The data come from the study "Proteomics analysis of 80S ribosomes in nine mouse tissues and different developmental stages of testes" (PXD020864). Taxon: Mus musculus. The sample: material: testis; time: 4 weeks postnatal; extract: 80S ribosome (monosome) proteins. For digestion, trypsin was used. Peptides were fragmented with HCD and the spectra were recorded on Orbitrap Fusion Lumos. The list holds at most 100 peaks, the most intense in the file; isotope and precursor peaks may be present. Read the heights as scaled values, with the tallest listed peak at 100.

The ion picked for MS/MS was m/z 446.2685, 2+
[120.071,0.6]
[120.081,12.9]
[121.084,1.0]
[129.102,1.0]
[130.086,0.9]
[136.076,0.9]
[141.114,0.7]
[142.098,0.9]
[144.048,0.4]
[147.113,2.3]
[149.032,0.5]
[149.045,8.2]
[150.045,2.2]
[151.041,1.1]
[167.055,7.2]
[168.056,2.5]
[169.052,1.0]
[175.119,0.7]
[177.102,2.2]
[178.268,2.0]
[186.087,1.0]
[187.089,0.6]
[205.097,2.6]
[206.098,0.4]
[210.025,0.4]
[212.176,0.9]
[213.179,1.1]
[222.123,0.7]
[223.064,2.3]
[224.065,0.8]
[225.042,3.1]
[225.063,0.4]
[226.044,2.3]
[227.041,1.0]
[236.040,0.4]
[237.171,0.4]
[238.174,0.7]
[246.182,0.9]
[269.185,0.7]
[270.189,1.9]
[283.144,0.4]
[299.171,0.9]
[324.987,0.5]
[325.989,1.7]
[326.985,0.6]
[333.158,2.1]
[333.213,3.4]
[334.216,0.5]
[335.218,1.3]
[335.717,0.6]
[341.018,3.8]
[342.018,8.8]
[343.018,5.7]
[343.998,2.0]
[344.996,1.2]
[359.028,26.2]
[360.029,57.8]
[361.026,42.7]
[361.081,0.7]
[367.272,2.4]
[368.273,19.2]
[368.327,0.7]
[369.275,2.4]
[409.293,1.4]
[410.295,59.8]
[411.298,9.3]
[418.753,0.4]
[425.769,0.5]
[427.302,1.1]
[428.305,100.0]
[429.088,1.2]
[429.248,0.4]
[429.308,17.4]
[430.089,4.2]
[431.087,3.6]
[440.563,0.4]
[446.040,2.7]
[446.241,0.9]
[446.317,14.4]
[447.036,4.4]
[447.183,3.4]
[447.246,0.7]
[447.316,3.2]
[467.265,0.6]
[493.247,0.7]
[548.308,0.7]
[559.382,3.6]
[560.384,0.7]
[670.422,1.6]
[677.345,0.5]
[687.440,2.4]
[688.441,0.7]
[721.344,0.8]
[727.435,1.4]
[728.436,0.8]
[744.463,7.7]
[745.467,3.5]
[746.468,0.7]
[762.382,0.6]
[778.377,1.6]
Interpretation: FGQILSVK
Match probability: 90%
Mods: none | Molecular formula: C42H70N10O11 | Error: -0.1 ppm | Explained intensity: 10% | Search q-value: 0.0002 | Precursor neutral mass: 890.522 Da
Identified fragments:
120.081,imm(F)
121.084,imm(F) M+1
129.102,y1-H2O
130.086,y1-NH3
147.113,y1
177.102,a2
205.097,b2
246.182,y2
333.158,b3
333.213,y3
334.216,y3 M+1
335.218,y6-H2O++
335.717,y6-H2O++ M+1
559.382,y5
560.384,y5 M+1
687.440,y6
688.441,y6 M+1
727.435,y7-NH3
728.436,y7-NH3 M+1
744.463,y7
745.467,y7 M+1
746.468,y7 M+2